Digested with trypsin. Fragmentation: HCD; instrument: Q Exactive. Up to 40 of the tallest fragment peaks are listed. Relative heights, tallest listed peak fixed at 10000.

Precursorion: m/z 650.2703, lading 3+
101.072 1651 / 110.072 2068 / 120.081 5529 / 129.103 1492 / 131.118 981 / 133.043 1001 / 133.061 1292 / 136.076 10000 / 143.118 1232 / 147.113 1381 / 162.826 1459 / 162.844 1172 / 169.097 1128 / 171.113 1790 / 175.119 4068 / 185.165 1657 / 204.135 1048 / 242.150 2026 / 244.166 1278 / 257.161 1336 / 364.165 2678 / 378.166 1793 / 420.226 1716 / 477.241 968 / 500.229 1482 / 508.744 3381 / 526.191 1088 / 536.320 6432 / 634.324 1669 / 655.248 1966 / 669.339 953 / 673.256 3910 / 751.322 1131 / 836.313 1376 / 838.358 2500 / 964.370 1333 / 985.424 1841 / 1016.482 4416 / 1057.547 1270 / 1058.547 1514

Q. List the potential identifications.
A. HDADSFYQFSC(+57.02)NIC(+57.02)GK 99%

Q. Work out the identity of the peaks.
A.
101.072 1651 [immonium Q] / 110.072 2068 [immonium H] / 120.081 5529 [immonium F] / 129.103 1492 [y1-H2O] / 131.118 981 [unassigned] / 133.043 1001 [immonium C(cam)] / 133.061 1292 [unassigned] / 136.076 10000 [immonium Y] / 143.118 1232 [unassigned] / 147.113 1381 [y1] / 162.826 1459 [unassigned] / 162.844 1172 [unassigned] / 169.097 1128 [unassigned] / 171.113 1790 [unassigned] / 175.119 4068 [unassigned] / 185.165 1657 [unassigned] / 204.135 1048 [y2] / 242.150 2026 [unassigned] / 244.166 1278 [unassigned] / 257.161 1336 [unassigned] / 364.165 2678 [y3] / 378.166 1793 [unassigned] / 420.226 1716 [unassigned] / 477.241 968 [y4] / 500.229 1482 [unassigned] / 508.744 3381 [unassigned] / 526.191 1088 [b5] / 536.320 6432 [unassigned] / 634.324 1669 [unassigned] / 655.248 1966 [b6-H2O] / 669.339 953 [unassigned] / 673.256 3910 [b6] / 751.322 1131 [y6] / 836.313 1376 [b7] / 838.358 2500 [y7] / 964.370 1333 [b8] / 985.424 1841 [y8] / 1016.482 4416 [unassigned] / 1057.547 1270 [unassigned] / 1058.547 1514 [unassigned]

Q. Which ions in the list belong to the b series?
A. b5, b6, b7 and b8.

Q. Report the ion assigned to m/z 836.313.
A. m/z 836.313 corresponds to b7, i.e. the first 7 residues (HDADSFY), charge 1+.

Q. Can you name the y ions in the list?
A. y1, y2, y3, y4, y6, y7 and y8.

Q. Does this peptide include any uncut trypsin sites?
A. No missed cleavages.